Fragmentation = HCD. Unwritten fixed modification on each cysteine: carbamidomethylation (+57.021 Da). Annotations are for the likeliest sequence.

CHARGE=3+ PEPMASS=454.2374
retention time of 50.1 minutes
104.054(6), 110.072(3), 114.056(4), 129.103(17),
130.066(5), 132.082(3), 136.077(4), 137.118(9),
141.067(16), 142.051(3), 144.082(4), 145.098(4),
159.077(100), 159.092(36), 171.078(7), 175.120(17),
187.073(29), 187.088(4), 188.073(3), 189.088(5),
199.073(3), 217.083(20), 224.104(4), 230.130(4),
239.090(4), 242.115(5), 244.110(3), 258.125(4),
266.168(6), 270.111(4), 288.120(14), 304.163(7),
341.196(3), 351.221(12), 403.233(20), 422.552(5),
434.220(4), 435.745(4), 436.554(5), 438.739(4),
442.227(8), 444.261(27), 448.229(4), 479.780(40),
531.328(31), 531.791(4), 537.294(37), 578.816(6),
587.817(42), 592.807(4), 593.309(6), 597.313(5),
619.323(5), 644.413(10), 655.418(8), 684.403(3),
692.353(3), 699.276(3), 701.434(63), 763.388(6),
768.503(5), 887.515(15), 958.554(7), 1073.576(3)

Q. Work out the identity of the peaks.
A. y1 (175.12), y2 (304.16), y3 (403.23), y4 (531.33), y4++ (266.17), y5 (644.41), y6 (701.43), y6++ (351.22), y7 (887.52), y7++ (444.26), y8 (958.55), y8++ (479.78), y9 (1073.58), y9++ (537.29), y10++ (587.82), b2 (187.07), b3 (288.12), y6-NH3 (684.40), y7-NH3++ (435.75), y10-H2O++ (578.82), b3-H2O (270.11), b7-H2O (699.28), a2 (159.08), precursor-H2O+++ (448.23), internal TD-CO (189.09), internal TD-H2O (199.07), internal TD (217.08), internal AW-CO (230.13), internal WG (244.11), internal AW (258.13), immonium W (159.09)

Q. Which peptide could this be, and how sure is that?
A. DATDAWGIKVER
Probability: 0.99

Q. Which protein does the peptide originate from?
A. Stomatin (STOM, P27105), residues 180 to 191.